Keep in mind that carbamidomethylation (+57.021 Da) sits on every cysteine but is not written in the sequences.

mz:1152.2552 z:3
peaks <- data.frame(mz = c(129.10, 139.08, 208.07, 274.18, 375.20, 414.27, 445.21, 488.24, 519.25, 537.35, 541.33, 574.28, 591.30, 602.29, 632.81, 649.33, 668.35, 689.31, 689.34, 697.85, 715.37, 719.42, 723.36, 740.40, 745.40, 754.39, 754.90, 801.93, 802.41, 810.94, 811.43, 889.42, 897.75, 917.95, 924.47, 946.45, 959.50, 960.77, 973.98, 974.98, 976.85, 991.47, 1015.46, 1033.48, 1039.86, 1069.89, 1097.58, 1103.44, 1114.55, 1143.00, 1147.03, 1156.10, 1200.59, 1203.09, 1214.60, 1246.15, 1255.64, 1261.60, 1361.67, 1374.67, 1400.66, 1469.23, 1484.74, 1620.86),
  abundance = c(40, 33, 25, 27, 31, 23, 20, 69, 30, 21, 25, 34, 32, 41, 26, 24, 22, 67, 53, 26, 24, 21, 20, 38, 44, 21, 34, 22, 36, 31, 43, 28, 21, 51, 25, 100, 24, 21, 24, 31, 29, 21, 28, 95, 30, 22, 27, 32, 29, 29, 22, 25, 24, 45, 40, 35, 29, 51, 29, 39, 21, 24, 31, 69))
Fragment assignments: b3 375.20, y4 488.24, b5 519.25, y5 602.29, b13²⁺ 649.33, int(PEAYLD) 689.31, b14-NH3²⁺ 689.34, b14²⁺ 697.85, y6 715.37, b15-H2O²⁺ 745.40, b15²⁺ 754.39, b16-H2O²⁺ 801.93, y7 802.41, b16²⁺ 810.94, y8 889.42, y17²⁺ 917.95, y9 946.45, b19²⁺ 959.50, y10-H2O 1015.46, y10 1033.48, b21²⁺ 1097.58, y32³⁺ 1114.55, b12 1200.59, b24-H2O²⁺ 1246.15, y12 1261.60, b27-H2O²⁺ 1361.67, y13 1374.67, b16 1620.86
Candidate sequences:
1. IFNGSGKPIDNGPPILPEAYLDISGSSINPSER - 99%
Calculated mass: 3453.7416 Da; Precursor mass error: +0.6 ppm; Matched intensity: 53%; Bonds covered: 18 of 32; Source protein: V-type proton ATPase subunit (L484_006060, W9QL95); Position in protein: 183-215; Residues the ladder does not order: F2-N3, G4-S5, G6-G12, P17-A19, D22-I23, P30-R33

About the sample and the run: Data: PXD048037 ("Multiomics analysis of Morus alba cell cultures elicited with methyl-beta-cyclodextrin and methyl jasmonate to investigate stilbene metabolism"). The sample originates from Morus alba. Sample conditions: material: suspension culture cells; extract: total protein, phenol extraction, tryptic digest. Digestion: trypsin. Tandem mass spectra were obtained on 6550 iFunnel Q-TOF LC/MS by means of CID fragmentation.